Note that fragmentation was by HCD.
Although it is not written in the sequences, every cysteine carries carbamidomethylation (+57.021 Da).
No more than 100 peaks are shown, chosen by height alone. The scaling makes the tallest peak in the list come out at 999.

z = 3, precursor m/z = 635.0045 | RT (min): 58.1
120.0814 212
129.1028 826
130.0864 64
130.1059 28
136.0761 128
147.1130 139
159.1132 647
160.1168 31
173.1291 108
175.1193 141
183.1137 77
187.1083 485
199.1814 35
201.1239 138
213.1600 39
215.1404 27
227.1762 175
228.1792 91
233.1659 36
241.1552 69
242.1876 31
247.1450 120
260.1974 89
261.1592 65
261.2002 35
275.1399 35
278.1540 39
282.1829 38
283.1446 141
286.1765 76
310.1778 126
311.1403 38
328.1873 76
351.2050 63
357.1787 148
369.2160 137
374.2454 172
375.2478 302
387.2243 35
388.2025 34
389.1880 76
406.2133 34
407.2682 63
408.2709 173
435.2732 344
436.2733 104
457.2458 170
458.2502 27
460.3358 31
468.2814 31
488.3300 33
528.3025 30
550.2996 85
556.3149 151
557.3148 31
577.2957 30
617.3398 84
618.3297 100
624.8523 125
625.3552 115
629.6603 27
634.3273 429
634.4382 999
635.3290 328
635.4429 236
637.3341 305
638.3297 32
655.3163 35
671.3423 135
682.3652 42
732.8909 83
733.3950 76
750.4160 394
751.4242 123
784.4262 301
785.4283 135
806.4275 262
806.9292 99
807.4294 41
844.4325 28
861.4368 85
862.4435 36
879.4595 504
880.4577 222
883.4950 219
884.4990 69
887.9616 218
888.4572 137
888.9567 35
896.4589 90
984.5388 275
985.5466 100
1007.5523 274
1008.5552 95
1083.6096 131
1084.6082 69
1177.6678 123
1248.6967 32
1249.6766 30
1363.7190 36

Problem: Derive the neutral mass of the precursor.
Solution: Applying (m/z − 1.00728) × 3 yields 1901.992 Da.

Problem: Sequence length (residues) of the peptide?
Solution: 16 residues long.

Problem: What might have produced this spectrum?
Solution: KYFTDAGLKELSDFLR
Match probability: 0.99
Could also be: none

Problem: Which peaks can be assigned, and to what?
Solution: y7 at 879.4595 | y6 at 750.4160 | y3 at 435.2732 | y5 at 637.3341 | y8 at 1007.5523 | y14 2+ at 806.4275 | y7 isotope at 880.4577 | y15 2+ at 887.9616 | imm(F) at 120.0814 | internal DAGL at 357.1787 | y1 at 175.1193 | y15 2+ isotope at 888.4572 | imm(Y) at 136.0761 | y11 2+ at 624.8523 | y6 isotope at 751.4242 | y10 at 1177.6678 | y11 2+ isotope at 625.3552 | y3 isotope at 436.2733 | y14 2+ isotope at 806.9292 | y8 isotope at 1008.5552 | b8 at 896.4589 | y4 at 550.2996 | y7-H2O at 861.4368 | y13 2+ at 732.8909 | y13 2+ isotope at 733.3950 | y12 2+ at 682.3652 | y14 2+ 2nd isotope at 807.4294 | y7-H2O isotope at 862.4435 | y12 at 1363.7190 | b2-NH3 at 275.1399 | y15 2+ 2nd isotope at 888.9567 | b5 at 655.3163 | y11 at 1248.6967 | b10 2+ at 577.2957

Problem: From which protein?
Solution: eIF5-mimic protein 1 (BZW2, Q9Y6E2), residues 232 to 247.

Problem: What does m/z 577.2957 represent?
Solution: m/z 577.2957 is identified as b10 2+, representing the first 10 residues (KYFTDAGLKE), charge 2+.